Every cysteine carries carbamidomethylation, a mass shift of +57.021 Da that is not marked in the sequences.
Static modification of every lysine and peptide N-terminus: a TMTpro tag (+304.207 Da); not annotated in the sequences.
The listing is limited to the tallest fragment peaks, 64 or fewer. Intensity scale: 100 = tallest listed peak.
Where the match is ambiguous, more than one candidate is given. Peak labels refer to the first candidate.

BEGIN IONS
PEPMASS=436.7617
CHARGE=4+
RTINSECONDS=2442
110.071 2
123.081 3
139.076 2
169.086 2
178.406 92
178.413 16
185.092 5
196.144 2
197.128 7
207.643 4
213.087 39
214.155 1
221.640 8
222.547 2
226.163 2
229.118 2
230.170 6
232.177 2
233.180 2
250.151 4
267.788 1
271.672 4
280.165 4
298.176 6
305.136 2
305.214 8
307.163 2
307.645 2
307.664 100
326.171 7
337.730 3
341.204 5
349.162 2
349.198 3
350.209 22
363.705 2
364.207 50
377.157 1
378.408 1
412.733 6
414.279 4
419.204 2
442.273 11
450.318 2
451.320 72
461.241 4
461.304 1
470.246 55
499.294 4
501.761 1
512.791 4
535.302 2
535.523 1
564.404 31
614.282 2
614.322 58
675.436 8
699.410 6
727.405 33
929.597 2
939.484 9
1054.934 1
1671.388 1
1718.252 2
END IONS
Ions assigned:
451.320 y1 +K
226.163 y1^2+
564.404 y2 +I
442.273 b1 +H
221.640 b1^2+
499.294 b2 +G
250.151 b2^2+
614.322 b3 +D
307.664 b3^2+
727.405 b4 +L
364.207 b4^2+
412.733 b5^2+ +P
939.484 b6 +D
470.246 b6^2+
675.436 y3-NH3
461.241 b6-H2O^2+
414.279 a1
699.410 a4
185.092 internal PD-CO
213.087 internal PD
229.118 internal DL
326.171 internal DLP
110.071 immonium H
305.214 tag ion
Proposed sequence: HGDLPDIQIK
Confidence in the match: secure
Error: +0.0 ppm
From protein: DNA-dependent protein kinase catalytic subunit (PRKDC, P78527)
Organism: Homo sapiens
Observed mass: 1743.018 Da
Residues whose order the peaks leave open: I7-Q8

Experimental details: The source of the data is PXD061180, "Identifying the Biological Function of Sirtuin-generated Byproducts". The sample comes from Homo sapiens. Conditions of this sample: strain: HCT116; material: cell lysate; extract: soluble fraction after 48-58 °C heat gradient; multiplexed treatments: water control, O-acetyl-ADP-ribose, ADP-ribose, nicotinamide, NAD, AMP (1 mM each). The sample was digested using trypsin. MS instrument: Orbitrap Fusion Lumos | fragmentation: HCD.